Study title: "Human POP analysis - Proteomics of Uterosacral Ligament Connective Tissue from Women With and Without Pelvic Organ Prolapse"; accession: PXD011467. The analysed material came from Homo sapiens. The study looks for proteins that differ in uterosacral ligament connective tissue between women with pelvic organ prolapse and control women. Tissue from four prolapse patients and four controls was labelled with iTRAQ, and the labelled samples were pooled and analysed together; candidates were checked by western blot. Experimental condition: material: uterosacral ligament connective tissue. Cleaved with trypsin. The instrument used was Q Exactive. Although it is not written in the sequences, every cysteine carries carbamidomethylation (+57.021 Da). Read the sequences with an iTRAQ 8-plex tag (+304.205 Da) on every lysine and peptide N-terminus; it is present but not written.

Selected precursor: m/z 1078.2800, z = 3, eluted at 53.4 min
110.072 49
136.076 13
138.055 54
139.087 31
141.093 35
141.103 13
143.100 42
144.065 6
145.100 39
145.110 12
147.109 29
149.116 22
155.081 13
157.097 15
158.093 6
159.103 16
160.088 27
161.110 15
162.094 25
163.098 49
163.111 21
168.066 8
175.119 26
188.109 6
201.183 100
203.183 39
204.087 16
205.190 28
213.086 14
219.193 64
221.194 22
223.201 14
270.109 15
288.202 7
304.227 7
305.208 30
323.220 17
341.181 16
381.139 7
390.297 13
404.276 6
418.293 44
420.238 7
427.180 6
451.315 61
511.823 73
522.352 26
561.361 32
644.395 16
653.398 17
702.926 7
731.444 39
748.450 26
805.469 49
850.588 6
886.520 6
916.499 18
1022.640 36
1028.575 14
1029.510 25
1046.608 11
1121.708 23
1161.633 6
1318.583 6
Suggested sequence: IKGDVPSVGLEGPDVDLQGPEAK (99%)
Mods: only the fixed ones | Error: +1.9 ppm | Explained intensity: 37% | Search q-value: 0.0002 | Protein match: Neuroblast differentiation-associated protein AHNAK (AHNAK, Q09666) | Organism: Homo sapiens | Precursor neutral mass: 3231.818 Da | Order taken from the database: G3-D4, P6-S7, L10-V15, L17-Q18, P20-E21
Fragment ions: 451.315: y1 +K, 522.352: y2 +A, 748.450: y4 +PE, 805.469: y5 +G, 1046.608: y7 +LQ, 1161.633: y8 +D, 418.293: b1 +I, 850.588: b2 +K, 1022.640: b4 +GD, 511.823: b4^2, 1121.708: b5 +V, 561.361: b5^2, 653.398: b7^2 +PS, 702.926: b8^2 +V, 731.444: b9^2 +G, 916.499: y6-NH3, 644.395: b7-H2O^2, 390.297: a1, 270.109: internal-GPD, 341.181: internal-PSVG, 427.180: internal-PDVD, 305.208: tag ion